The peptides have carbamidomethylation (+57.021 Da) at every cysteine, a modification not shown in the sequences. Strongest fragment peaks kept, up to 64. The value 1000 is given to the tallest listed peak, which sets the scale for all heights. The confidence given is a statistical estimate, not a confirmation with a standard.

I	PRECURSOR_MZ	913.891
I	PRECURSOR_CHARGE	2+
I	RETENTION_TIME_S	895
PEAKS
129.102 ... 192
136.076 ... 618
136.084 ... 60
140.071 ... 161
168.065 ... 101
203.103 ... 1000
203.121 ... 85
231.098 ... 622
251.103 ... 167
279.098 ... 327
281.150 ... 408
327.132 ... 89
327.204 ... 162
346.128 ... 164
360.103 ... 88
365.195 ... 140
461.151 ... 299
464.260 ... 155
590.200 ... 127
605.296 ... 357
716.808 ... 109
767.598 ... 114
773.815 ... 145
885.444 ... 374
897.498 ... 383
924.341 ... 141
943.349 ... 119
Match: TEDDEQSHPTKYDYV - 0.90
Modified residues: none; Chemical formula: C78H111N19O32; Intensity explained: 77%; Bonds covered: 6 of 14; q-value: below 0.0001; Observed mass: 1825.767 Da; Stretches of unproven order: T1-E2, Q6-H8, P9-D13, Y14-V15
Fragment ions: 136.076 = immonium Y | 203.103 = a2 | 231.098 = b2 | 251.103 = internal YD-CO | 279.098 = internal YD | 281.150 = y2 | 327.204 = internal PTK | 346.128 = b3 | 360.103 = internal EDD | 461.151 = b4 | 464.260 = internal HPTK | 590.200 = b5 | 605.296 = internal PTKYD | 773.815 = b13++ | 885.444 = y7 | 924.341 = b8-H2O

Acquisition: The origin of the sample is Mus musculus. Sample conditions: strain: GAN-KP gastric cancer cells; material: extracellular vesicles from conditioned medium. The peptides come from proteins digested with trypsin. Instrument = Q Exactive.